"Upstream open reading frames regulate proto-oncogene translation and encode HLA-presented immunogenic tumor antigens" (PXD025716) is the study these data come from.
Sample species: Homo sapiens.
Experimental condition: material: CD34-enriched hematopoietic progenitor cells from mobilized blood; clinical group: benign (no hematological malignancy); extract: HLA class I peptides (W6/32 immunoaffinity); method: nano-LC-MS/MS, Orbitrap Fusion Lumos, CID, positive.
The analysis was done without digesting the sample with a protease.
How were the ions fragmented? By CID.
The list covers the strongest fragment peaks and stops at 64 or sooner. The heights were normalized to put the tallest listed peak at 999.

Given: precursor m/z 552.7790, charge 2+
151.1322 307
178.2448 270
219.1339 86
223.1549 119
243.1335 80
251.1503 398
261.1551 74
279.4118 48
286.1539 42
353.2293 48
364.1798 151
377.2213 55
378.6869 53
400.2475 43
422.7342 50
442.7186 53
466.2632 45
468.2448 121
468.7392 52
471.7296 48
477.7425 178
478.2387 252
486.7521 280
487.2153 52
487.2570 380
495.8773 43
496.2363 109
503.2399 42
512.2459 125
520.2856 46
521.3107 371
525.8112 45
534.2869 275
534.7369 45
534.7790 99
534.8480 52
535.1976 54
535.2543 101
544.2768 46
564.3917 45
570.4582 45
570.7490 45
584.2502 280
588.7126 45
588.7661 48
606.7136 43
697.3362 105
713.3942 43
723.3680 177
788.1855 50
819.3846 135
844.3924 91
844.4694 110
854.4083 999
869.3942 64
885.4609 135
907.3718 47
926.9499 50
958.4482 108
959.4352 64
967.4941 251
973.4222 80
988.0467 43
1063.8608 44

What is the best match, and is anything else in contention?
HLMSDLFNK [0.99]

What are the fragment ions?
- y7, 854.4083
- b2, 251.1503
- y4, 521.3107
- b5, 584.2502
- y8, 967.4941
- y6, 723.3680
- b3-H2O, 364.1798
- a2, 223.1549
- b8, 958.4482
- b6, 697.3362
- y2, 261.1551